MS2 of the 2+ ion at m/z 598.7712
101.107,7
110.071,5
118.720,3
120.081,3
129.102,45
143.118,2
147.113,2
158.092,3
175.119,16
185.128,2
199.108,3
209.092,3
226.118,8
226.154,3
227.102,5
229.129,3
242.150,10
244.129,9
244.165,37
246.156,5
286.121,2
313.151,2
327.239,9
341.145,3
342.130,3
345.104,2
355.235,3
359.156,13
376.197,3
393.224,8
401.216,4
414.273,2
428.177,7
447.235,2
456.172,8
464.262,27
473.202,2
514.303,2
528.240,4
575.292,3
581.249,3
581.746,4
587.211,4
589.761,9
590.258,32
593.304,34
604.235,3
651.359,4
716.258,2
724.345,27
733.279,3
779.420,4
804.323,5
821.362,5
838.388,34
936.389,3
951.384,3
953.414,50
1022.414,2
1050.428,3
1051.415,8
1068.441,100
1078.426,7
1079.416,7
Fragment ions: a1 at 101.107; F immonium at 120.081; y1-NH3 at 158.092; y1 at 175.119; b2-H2O at 226.118; b2-NH3 at 227.102; y2-NH3 at 229.129; b2 at 244.129; y2 at 246.156; b3-H2O at 341.145; b3-NH3 at 342.130; internal DDN at 345.104; b3 at 359.156; y3-NH3 at 376.197; y3 at 393.224; y4-NH3 at 447.235; b4-NH3 at 456.172; y4 at 464.262; b4 at 473.202; y5-H2O at 575.292; b5-NH3 at 587.211; precursor-H2O++ at 589.761; precursor-NH3++ at 590.258; y5 at 593.304; b5 at 604.235; b6-NH3 at 716.258; y6 at 724.345; b6 at 733.279; b7 at 804.323; y7-NH3 at 821.362; y7 at 838.388; y8-NH3 at 936.389; b8 at 951.384; y8 at 953.414; y9-H2O at 1050.428; y9-NH3 at 1051.415; y9 at 1068.441
Candidate: KDDNMEAFAR (99%)
Modified residues: none
Calculated mass: 1195.5292 Da
Precursor error: -1.1 ppm
Bonds covered: 9 of 9
Protein match: Adenylate kinase (adk, B2UQN1)
Protein positions: 158-167
Taxon: Akkermansia muciniphila
Order not shown by the fragments: none

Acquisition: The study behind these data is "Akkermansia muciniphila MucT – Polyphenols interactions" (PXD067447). The sample is from Akkermansia muciniphila ATCC BAA-835. Experimental condition: strain: MucT (ATCC BAA-835); material: cells; medium: basal medium; treatment: vehicle control; time: 21 h. The protease here was trypsin. Fragment spectra were generated by HCD and measured on Orbitrap Exploris 480.